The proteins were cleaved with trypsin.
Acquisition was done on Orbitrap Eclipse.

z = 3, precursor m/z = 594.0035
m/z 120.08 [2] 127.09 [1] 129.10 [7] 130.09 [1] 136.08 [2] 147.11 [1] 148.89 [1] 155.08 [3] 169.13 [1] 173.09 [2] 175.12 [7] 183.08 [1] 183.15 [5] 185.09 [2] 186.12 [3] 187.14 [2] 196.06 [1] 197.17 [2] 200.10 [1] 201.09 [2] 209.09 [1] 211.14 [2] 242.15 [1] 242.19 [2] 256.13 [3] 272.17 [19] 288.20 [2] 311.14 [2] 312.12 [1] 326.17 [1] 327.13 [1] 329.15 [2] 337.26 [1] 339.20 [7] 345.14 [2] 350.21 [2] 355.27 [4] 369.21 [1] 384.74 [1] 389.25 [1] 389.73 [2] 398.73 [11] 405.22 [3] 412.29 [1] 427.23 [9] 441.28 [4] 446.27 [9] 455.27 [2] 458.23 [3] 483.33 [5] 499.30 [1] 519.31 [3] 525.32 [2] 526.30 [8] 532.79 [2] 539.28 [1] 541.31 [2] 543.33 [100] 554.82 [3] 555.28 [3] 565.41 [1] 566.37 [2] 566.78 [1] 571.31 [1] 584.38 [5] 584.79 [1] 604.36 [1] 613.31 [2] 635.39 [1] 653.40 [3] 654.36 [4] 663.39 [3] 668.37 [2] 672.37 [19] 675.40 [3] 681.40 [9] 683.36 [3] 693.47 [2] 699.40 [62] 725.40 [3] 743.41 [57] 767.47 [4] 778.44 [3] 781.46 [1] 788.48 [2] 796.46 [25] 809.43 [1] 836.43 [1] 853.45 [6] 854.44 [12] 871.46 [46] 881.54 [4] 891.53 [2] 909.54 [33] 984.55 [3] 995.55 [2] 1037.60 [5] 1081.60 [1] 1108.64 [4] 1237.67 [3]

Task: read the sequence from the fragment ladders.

Converting the precursor at m/z 594.0035 (3+) to neutral mass gives 1778.989 Da.

y ladder, read from the C-terminal end, beginning with water plus a proton (19.018):
y1 175.12: +156.10 = R
y2 288.20: +113.08 = L/I
y3 389.25: +101.05 = T
y4 446.27: +57.02 = G
y5 543.33: +97.06 = P
y6 672.37: +129.04 = E
y7 743.41: +71.04 = A
y8 871.46: +128.05 = Q
y9 984.55: +113.09 = L/I
y10 1081.60: +97.05 = P
From the last y ion to the intact peptide (MH+): 698.40 = an unread stretch

The b ions, taken from the N-terminus, build up from a proton (1.007):
b2 242.19: +241.18 = a gap consistent with K + L/I
b3 355.27: +113.08 = L/I
b4 412.29: +57.02 = G
b5 483.33: +71.04 = A
b6 584.38: +101.05 = T
b7 699.40: +115.02 = D
b8 796.46: +97.06 = P
b9 909.54: +113.08 = L/I
b10 1037.60: +128.06 = Q
b11 1108.64: +71.04 = A
b12 1237.67: +129.03 = E

Reading, N- to C-terminus: <gap 241.18>LGATDPLQAEPGTLR (unresolved stretches are given as masses). L is written for L/I.

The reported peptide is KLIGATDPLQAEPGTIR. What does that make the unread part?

241.18 = KL (calculated 241.179)
The whole peptide comes to 1778.989 Da, against 1778.989 measured.

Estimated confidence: 99%
Fragment matches: [(543.33, "y5"), (699.40, "b7"), (743.41, "y7"), (871.46, "y8"), (909.54, "b9"), (796.46, "b8"), (272.17, "y5^2"), (672.37, "y6"), (854.44, "y8-NH3"), (398.73, "b8^2"), (427.23, "y8-H2O^2"), (681.40, "b7-H2O"), (446.27, "y4"), (526.30, "y5-NH3"), (339.20, "internal PLQ"), (175.12, "y1"), (853.45, "y8-H2O"), (1037.60, "b10"), (483.33, "b5"), (584.38, "b6"), (183.15, "internal PL-CO"), (355.27, "b3"), (881.54, "a9"), (1108.64, "b11"), (654.36, "y6-H2O"), (519.31, "b10^2"), (1237.67, "b12"), (984.55, "y9"), (554.82, "b11^2"), (725.40, "y7-H2O"), (155.08, "internal PG"), (256.13, "internal PGT"), (778.44, "b8-H2O"), (186.12, "y3-H2O^2"), (891.53, "b9-H2O"), (455.27, "b9^2"), (566.37, "b6-H2O"), (288.20, "y2"), (329.15, "internal QAE"), (201.09, "internal AE"), (311.14, "internal QAE-H2O"), (525.32, "y5-H2O"), (211.14, "internal PL"), (532.79, "y10-NH3^2"), (345.14, "internal GATD"), (350.21, "b7^2"), (541.31, "y10^2"), (173.09, "internal AT"), (389.73, "b8-H2O^2"), (242.19, "b2"), (183.08, "internal AE-H2O"), (389.25, "y3"), (169.13, "b3-H2O^2"), (337.26, "b3-H2O"), (200.10, "internal QA"), (1081.60, "y10"), (242.15, "internal LQ"), (539.28, "internal PLQAE"), (412.29, "b4"), (369.21, "internal PGTI"), (326.17, "internal DPL"), (127.09, "internal PG-CO")]